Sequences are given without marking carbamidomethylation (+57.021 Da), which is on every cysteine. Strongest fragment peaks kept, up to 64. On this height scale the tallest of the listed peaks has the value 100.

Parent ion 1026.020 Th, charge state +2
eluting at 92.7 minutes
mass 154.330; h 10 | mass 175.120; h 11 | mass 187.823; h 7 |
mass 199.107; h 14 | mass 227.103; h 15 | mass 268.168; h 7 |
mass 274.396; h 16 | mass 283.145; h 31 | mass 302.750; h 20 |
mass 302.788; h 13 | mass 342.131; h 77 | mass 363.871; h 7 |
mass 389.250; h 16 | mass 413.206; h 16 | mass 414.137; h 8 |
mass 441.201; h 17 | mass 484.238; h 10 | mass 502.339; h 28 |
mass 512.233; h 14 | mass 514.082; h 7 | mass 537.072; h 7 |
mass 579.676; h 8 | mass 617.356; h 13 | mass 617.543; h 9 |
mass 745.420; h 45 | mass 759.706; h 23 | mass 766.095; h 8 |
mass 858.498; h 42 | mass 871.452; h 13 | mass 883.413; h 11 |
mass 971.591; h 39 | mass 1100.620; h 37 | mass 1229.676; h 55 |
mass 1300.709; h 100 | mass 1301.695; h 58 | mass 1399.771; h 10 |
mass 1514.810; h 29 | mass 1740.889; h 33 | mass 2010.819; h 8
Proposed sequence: FYPEDVAEELIQDITLR
Match probability: 0.99
Monoisotopic mass: 2050.0259 Da; Backbone bonds with an ion: 13 of 16; Observed mass: 2050.025 Da; Order not shown by the fragments: F1-Y2, P3-E4, T15-L16
Peak identities:
mass 154.330; h 10; assignment unknown | mass 175.120; h 11; assignment y1 | mass 187.823; h 7; assignment unknown |
mass 199.107; h 14; assignment int(PE-CO) | mass 227.103; h 15; assignment int(PE) | mass 268.168; h 7; assignment unknown |
mass 274.396; h 16; assignment unknown | mass 283.145; h 31; assignment a2 | mass 302.750; h 20; assignment unknown |
mass 302.788; h 13; assignment unknown | mass 342.131; h 77; assignment int(PED) | mass 363.871; h 7; assignment unknown |
mass 389.250; h 16; assignment y3 | mass 413.206; h 16; assignment unknown | mass 414.137; h 8; assignment unknown |
mass 441.201; h 17; assignment int(PEDV) | mass 484.238; h 10; assignment unknown | mass 502.339; h 28; assignment y4 |
mass 512.233; h 14; assignment int(PEDVA) | mass 514.082; h 7; assignment unknown | mass 537.072; h 7; assignment unknown |
mass 579.676; h 8; assignment unknown | mass 617.356; h 13; assignment y5 | mass 617.543; h 9; assignment unknown |
mass 745.420; h 45; assignment y6 | mass 759.706; h 23; assignment unknown | mass 766.095; h 8; assignment unknown |
mass 858.498; h 42; assignment y7 | mass 871.452; h 13; assignment unknown | mass 883.413; h 11; assignment unknown |
mass 971.591; h 39; assignment y8 | mass 1100.620; h 37; assignment y9 | mass 1229.676; h 55; assignment y10 |
mass 1300.709; h 100; assignment y11 | mass 1301.695; h 58; assignment unknown | mass 1399.771; h 10; assignment y12 |
mass 1514.810; h 29; assignment y13 | mass 1740.889; h 33; assignment y15 | mass 2010.819; h 8; assignment unknown

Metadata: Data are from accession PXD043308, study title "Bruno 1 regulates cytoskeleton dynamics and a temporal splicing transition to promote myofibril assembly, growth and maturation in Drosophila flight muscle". Species of origin: Drosophila melanogaster. Sample conditions: material: flight muscle. Protein cleavage by trypsin. How were the spectra acquired? On Q Exactive HF, using HCD.